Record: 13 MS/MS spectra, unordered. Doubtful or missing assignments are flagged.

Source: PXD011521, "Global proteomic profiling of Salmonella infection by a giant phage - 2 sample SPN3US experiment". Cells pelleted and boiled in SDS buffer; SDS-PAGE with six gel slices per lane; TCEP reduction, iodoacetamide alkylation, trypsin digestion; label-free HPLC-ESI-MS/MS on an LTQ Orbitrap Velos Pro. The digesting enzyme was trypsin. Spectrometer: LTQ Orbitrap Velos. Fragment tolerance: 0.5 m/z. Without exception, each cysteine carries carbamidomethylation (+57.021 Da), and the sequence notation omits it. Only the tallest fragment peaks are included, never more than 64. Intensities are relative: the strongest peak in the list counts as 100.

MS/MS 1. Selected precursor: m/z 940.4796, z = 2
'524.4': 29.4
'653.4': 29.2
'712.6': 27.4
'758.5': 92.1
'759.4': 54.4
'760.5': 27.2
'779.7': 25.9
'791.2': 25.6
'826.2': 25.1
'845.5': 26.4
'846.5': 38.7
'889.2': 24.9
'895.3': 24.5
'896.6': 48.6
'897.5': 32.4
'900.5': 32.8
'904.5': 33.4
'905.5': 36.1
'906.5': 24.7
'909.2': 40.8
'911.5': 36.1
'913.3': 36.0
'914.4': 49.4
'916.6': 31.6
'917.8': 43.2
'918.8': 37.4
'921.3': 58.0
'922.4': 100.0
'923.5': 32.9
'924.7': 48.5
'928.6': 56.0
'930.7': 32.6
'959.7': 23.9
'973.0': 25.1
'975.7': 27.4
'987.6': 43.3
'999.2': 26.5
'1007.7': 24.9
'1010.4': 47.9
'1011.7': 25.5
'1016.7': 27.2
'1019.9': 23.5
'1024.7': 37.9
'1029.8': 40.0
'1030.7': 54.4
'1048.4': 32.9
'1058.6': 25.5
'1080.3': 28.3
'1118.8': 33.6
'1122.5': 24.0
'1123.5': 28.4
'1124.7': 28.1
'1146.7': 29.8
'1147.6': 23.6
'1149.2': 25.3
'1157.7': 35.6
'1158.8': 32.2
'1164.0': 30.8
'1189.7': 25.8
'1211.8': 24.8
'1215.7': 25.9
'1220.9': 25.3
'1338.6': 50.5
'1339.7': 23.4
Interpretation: unknown

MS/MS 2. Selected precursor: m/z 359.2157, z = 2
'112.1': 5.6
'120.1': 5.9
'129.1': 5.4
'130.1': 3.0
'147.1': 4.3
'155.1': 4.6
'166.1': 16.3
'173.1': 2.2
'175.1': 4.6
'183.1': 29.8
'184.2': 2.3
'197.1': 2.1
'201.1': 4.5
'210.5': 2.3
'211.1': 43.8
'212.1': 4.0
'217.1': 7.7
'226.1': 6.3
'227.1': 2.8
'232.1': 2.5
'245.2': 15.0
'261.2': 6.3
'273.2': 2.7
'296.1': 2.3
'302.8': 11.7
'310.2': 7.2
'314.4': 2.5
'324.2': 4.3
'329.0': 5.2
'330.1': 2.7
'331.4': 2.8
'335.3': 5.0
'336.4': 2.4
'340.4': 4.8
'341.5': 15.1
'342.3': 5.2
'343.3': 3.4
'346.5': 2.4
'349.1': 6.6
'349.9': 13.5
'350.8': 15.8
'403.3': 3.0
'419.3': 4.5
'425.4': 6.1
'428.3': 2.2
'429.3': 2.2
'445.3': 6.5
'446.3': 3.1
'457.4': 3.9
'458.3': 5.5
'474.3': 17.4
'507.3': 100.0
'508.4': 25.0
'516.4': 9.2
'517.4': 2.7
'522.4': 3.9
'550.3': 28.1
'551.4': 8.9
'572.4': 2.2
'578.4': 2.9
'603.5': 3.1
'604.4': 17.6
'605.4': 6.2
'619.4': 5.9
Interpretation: no reliable match

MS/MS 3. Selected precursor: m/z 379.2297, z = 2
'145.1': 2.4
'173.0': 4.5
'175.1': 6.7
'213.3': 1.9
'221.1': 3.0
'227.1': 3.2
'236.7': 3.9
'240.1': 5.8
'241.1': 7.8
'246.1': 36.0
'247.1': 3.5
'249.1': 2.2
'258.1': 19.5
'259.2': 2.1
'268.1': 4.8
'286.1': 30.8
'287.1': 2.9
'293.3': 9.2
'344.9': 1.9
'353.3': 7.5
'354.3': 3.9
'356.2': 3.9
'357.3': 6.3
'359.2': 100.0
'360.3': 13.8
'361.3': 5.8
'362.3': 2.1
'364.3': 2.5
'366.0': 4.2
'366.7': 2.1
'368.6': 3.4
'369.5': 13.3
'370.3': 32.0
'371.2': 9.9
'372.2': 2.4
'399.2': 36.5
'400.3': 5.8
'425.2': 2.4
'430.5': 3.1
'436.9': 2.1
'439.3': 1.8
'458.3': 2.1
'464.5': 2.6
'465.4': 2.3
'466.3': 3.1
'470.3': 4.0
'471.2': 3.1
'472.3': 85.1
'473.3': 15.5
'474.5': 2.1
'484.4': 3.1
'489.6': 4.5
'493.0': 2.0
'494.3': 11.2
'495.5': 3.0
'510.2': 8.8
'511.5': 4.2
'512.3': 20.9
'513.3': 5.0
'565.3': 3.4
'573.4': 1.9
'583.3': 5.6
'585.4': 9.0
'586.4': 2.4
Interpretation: EVGLLAR (prob. 30%) / NGNILVK (prob. 15%) / IGDLIAR (prob. 5%)
The evidence is split between these peptides.
Interpreted peaks (best match):
175.1  y1
246.1  y2
359.2  y3
472.3  y4
286.1  b3
399.2  b4
512.3  b5
583.3  b6
268.1  b3-H2O
494.3  b5-H2O
565.3  b6-H2O
258.1  a3
370.3  parent-H2O++
360.3  y3 isotope
400.3  b4 isotope
473.3  y4 isotope
495.5  b5-H2O isotope
513.3  b5 isotope

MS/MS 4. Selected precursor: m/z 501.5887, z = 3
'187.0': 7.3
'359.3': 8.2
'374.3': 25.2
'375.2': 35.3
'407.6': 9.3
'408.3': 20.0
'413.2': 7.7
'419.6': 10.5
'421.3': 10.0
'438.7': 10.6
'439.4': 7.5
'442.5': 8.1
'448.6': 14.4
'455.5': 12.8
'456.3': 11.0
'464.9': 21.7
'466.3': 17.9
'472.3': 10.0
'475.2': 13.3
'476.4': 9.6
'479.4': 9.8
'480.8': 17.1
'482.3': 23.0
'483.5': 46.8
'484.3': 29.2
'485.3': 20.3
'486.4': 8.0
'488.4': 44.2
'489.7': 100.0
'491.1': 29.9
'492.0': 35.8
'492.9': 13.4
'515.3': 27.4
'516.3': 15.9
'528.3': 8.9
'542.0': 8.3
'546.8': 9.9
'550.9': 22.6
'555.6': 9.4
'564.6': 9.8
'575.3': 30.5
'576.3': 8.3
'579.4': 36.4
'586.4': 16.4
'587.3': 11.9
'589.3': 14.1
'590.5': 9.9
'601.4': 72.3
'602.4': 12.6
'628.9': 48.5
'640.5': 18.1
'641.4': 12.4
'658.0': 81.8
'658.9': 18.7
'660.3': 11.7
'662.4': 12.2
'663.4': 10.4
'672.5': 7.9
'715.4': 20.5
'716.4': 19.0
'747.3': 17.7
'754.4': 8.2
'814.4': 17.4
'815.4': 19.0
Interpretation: YNHIPDTSSLSIR (prob. 70%)
Interpreted peaks:
375.2  y3
575.3  y5
662.4  y6
528.3  b4
421.3  b7++
464.9  b8++
488.4  y4 or y9++
576.3  y5 isotope

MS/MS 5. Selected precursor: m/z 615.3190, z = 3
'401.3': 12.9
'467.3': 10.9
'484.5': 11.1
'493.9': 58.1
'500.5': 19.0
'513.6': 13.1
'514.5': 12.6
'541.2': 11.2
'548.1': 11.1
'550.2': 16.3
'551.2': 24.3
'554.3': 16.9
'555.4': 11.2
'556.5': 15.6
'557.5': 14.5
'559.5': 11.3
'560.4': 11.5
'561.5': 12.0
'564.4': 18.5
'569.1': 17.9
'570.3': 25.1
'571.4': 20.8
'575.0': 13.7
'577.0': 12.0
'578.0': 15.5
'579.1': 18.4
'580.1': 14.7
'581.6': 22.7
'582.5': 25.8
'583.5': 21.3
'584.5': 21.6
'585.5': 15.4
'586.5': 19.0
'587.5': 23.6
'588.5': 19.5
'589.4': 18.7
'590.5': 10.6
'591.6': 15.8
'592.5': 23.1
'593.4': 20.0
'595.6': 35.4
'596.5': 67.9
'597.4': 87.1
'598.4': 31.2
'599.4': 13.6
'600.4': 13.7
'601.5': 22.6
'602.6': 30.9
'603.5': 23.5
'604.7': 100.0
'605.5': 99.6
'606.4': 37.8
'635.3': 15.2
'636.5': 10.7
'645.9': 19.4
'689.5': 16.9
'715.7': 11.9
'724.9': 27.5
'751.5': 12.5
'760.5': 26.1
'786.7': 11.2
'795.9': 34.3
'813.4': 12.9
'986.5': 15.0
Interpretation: none found

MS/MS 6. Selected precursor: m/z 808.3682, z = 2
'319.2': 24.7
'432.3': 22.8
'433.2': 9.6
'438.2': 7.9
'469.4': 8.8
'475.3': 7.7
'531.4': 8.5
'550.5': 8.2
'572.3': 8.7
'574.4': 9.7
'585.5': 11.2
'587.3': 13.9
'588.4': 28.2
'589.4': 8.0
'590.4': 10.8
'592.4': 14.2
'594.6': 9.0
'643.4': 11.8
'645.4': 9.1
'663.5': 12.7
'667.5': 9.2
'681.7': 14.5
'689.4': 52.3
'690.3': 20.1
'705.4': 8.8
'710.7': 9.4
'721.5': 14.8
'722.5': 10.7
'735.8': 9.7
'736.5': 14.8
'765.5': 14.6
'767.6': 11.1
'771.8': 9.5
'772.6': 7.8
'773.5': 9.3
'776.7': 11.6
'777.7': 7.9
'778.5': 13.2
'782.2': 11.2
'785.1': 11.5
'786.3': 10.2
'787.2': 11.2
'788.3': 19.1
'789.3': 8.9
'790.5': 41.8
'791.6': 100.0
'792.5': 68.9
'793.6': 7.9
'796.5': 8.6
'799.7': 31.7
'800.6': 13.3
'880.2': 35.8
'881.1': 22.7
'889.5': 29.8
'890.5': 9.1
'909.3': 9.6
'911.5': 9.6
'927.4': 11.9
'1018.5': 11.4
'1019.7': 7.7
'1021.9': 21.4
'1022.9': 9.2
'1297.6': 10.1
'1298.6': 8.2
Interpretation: none found

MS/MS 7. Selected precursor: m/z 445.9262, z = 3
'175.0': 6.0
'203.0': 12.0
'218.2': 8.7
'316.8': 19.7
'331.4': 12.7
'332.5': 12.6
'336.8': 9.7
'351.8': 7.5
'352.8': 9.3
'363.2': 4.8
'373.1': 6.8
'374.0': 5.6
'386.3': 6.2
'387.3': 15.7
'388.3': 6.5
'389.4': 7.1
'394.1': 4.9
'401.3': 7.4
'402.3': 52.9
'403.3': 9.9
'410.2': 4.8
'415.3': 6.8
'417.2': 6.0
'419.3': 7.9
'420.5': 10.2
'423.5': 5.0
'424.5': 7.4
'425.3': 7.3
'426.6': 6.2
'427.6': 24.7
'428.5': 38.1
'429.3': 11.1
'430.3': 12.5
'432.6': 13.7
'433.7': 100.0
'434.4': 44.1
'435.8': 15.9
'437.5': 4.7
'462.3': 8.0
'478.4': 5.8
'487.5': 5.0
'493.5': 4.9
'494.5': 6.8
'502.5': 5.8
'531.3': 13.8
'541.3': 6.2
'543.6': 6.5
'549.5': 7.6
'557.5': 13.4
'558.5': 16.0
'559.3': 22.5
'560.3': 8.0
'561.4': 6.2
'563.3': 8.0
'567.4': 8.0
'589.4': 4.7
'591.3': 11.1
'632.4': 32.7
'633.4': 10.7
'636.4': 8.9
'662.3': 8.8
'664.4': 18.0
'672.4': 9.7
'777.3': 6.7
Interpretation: unknown

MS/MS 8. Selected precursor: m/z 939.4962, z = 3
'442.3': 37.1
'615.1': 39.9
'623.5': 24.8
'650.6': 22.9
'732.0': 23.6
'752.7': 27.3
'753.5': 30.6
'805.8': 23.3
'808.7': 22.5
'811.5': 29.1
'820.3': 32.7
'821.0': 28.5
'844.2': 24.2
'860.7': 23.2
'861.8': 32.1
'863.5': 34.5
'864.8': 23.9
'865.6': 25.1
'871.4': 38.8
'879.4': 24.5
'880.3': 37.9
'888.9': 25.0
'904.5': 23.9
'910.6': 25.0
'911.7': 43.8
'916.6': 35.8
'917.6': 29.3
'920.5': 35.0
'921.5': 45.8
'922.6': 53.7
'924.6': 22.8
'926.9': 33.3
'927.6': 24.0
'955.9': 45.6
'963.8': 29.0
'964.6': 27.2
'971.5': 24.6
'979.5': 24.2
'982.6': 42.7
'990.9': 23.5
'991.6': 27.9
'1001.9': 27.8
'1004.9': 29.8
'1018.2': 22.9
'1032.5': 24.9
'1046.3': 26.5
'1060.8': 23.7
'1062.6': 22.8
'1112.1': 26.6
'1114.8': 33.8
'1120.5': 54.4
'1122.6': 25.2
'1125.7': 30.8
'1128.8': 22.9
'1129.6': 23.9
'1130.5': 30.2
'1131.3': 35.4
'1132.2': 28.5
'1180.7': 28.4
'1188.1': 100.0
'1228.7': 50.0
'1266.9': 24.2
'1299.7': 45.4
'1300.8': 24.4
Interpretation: unknown

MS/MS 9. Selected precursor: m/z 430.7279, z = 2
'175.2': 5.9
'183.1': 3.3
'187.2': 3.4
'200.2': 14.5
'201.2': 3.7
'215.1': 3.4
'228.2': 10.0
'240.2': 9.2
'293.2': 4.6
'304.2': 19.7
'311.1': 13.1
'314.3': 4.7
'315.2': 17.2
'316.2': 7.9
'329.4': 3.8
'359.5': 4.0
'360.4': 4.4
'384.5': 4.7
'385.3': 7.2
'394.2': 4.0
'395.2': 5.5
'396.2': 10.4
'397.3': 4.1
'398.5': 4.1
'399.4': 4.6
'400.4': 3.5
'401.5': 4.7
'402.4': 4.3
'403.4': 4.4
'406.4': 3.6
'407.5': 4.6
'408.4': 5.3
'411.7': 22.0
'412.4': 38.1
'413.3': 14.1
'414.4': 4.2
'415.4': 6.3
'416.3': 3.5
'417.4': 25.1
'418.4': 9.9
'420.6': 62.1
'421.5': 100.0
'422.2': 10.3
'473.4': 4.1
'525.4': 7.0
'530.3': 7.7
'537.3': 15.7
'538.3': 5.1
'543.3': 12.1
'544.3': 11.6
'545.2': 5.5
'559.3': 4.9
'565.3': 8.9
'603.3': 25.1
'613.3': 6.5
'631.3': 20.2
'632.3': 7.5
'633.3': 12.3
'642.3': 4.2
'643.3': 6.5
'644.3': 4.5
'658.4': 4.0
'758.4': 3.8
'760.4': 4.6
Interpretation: none found

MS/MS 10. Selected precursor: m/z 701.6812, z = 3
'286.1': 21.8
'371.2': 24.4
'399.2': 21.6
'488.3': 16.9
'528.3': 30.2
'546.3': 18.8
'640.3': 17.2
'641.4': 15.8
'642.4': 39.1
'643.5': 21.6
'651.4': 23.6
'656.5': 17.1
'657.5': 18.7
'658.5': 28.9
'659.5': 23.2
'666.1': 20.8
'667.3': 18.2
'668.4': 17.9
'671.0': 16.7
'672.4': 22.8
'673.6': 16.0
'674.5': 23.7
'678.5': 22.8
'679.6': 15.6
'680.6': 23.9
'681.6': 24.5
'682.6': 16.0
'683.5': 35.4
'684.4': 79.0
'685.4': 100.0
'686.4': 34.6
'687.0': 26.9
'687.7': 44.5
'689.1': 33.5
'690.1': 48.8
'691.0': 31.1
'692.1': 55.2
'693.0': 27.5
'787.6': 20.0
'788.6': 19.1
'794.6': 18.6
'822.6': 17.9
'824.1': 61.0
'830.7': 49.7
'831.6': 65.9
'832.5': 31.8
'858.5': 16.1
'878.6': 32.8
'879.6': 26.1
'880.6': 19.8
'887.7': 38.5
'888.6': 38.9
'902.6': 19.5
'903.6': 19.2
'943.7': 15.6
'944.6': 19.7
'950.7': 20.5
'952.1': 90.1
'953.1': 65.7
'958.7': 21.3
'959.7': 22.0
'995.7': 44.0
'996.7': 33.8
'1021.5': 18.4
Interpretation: unidentified

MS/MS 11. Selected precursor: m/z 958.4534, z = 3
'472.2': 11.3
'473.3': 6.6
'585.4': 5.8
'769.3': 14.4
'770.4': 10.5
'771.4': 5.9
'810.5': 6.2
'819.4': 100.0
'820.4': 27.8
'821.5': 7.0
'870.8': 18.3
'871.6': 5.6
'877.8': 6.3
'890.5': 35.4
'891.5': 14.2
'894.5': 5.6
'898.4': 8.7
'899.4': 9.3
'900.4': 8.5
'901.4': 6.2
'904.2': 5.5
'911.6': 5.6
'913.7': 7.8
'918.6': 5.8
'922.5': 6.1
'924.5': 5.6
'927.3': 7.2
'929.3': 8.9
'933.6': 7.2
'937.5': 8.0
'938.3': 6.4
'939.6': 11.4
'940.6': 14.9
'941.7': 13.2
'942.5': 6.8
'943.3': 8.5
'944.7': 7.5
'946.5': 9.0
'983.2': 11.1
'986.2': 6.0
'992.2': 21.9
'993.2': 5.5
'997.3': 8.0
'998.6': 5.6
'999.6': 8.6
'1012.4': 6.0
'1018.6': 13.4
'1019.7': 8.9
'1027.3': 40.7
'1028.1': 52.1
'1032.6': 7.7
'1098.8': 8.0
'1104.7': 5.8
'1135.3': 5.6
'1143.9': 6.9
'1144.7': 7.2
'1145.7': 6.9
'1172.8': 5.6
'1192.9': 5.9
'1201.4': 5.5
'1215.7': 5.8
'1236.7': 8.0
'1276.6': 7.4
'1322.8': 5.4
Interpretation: no peptide assigned

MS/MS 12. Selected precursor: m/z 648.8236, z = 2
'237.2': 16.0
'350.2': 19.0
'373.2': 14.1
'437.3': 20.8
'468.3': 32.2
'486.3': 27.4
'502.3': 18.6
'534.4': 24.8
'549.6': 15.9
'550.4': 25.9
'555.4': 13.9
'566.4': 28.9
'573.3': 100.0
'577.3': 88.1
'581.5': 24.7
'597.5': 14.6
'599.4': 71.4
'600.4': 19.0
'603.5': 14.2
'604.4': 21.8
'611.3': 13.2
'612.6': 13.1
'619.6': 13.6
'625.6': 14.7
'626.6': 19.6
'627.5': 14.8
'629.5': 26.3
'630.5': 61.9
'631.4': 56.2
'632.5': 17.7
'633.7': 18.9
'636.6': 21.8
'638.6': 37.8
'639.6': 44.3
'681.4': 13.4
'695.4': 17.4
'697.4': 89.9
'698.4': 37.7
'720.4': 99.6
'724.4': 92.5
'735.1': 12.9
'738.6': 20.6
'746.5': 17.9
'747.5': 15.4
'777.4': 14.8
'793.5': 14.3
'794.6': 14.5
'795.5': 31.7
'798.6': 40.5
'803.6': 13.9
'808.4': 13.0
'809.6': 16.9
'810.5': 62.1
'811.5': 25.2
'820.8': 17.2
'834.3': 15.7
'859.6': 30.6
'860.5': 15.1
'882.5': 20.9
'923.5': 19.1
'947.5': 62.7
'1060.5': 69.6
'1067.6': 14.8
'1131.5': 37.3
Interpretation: no peptide assigned

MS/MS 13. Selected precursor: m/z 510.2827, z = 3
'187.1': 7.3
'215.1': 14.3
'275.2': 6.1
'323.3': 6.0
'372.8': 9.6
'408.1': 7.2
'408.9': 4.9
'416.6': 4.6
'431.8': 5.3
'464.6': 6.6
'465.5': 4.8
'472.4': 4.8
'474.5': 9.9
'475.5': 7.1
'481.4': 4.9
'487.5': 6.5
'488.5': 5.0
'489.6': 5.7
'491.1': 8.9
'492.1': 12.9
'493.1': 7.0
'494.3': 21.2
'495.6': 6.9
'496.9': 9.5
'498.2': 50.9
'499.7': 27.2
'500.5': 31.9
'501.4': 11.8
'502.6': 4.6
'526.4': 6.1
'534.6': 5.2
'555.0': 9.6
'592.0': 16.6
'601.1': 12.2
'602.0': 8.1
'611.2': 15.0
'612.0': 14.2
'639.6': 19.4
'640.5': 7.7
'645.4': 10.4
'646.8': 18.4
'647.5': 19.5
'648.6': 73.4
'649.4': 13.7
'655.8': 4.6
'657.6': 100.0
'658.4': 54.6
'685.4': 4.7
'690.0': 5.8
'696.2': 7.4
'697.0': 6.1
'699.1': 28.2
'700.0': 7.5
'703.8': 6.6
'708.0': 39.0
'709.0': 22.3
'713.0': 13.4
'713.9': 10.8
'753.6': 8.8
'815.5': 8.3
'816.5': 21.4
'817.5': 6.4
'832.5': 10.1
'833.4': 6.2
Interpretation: not identified